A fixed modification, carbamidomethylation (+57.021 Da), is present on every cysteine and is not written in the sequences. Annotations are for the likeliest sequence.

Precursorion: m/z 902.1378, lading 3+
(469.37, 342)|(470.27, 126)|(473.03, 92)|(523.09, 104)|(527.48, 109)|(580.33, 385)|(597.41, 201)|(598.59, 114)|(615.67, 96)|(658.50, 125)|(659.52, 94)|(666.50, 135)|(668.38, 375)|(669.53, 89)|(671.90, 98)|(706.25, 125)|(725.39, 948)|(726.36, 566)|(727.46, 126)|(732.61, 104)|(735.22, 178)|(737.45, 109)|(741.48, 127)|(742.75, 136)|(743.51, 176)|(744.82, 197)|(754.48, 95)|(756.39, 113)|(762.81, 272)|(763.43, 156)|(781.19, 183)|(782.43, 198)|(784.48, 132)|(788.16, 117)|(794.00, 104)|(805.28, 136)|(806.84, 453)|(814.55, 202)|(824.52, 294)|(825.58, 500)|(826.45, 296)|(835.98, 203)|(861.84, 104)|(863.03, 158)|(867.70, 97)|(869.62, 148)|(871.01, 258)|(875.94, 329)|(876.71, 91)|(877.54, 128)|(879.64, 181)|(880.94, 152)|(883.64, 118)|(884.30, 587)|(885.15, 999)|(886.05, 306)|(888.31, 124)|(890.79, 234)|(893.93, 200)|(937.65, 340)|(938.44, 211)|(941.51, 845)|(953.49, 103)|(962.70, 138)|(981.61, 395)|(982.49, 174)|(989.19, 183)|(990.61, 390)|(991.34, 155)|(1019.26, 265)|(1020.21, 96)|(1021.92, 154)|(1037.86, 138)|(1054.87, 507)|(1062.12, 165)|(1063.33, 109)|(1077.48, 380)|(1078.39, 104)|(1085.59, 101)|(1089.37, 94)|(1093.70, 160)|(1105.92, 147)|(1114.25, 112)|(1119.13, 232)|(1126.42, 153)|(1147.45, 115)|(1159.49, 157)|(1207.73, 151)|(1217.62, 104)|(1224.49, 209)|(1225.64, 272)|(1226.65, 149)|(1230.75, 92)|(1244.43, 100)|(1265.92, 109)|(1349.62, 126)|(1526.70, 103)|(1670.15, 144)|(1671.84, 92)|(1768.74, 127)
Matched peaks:
y4 469.37
y5 597.41
y6 668.38
y7 725.39
y8 824.52
y9 937.65
y11 1093.70
y17²⁺ 814.55
y18²⁺ 871.01
y25²⁺ 1230.75
b10 1077.48
b15²⁺ 762.81
b16²⁺ 806.84
b18²⁺ 884.30
b20²⁺ 990.61
b21²⁺ 1019.26
b22²⁺ 1054.87
y5-NH3 580.33
b20-H2O²⁺ 981.61
y4 isotope 470.27
y6 isotope 669.53
y7 isotope 726.36
b10 isotope 1078.39
Suggested sequence: FPYDLVGTALFGDGASGVIVGAQPQPK
Estimated confidence: 0.99
Monoisotopic mass: 2703.3908 Da | Cleavages seen: 11 of 26 | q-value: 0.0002 | Stretches of unproven order: F1-P2, Y3-A9, F11-A15, G17-V18, P24-K27

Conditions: The biological material was derived from Ceratopteris richardii. Sample conditions: run type: fraction series; material: frond extract; extract: native extract, size exclusion chromatography. Proteins were proteolysed with trypsin. Measurements were performed with Orbitrap Fusion as the instrument. Fragment m/z values are accurate only to about 0.5.